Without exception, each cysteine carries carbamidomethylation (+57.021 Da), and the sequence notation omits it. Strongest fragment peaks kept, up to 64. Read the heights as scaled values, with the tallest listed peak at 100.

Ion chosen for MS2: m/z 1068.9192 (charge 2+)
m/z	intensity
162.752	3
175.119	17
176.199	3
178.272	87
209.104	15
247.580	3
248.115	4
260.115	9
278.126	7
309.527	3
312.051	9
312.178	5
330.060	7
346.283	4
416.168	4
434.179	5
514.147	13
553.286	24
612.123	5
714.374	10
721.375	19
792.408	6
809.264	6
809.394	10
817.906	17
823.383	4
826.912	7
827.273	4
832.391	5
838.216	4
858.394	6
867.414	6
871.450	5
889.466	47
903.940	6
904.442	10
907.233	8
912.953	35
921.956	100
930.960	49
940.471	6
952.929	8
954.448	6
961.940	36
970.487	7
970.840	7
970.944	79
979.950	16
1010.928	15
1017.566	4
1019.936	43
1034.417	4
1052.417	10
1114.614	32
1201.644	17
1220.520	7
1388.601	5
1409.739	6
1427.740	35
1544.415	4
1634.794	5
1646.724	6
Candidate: HAS(+79.97)S(+79.97)S(+79.97)PESPKPAPAPGSHR - 99%
Modifications: phosphorylation on S3, phosphorylation on S4 and phosphorylation on S5 | Elemental formula: C80H128N27O36P3 | Precursor error: +0.5 ppm | Cleavages seen: 11 of 18 | Measured neutral mass: 2135.824 Da
Fragment ions:
175.119,y1
209.104,b2
278.126,b3-98
312.178,y2
553.286,y5
612.123,b5-98
714.374,y14^2
721.375,y7
792.408,y8
832.391,y16-98^2
838.216,b7-98
871.450,y9-18
889.466,y9
1017.566,y10
1019.936,precursor-98^2
1114.614,y11
1201.644,y12
1409.739,y14-18
1427.740,y14

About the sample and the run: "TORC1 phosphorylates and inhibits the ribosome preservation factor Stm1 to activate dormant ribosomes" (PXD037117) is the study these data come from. Species in the dataset: Saccharomyces cerevisiae and Homo sapiens. The sample: extract: phosphopeptides (Fe(III)-IMAC enrichment). Acquired on Orbitrap Fusion Lumos.